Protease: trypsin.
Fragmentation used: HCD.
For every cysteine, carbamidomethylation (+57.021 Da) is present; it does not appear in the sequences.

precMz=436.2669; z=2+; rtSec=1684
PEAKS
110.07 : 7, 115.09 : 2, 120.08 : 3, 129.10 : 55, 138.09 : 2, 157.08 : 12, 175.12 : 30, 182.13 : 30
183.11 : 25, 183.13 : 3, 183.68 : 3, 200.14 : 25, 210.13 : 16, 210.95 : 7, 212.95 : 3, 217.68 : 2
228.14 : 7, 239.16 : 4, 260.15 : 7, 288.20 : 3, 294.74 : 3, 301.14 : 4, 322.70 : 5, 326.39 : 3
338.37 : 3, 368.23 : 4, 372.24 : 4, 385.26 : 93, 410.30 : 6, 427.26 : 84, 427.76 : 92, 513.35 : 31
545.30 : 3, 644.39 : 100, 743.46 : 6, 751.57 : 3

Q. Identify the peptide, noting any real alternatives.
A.
* QVMKPLR [very high, 99%]

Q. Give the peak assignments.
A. y(1) = 175.12; a(2) = 200.14; b(2)-H2O = 210.13; b(2) = 228.14; internal MK = 260.15; y(2) = 288.20; y(5)(2+) = 322.70; y(3)-NH3 = 368.23; y(6)(2+) = 372.24; y(3) = 385.26; prec-H2O(2+) = 427.26; prec-NH3(2+) = 427.76; y(4) = 513.35; y(5) = 644.39; y(6) = 743.46

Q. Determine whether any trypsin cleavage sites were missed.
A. Zero.

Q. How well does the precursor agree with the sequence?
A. Taking 436.2627 as the calculated m/z, the error equals +9.5 ppm.

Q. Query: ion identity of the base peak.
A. m/z 644.39 is assigned as y(5), that is, the last 5 residues (MKPLR), charge 1+.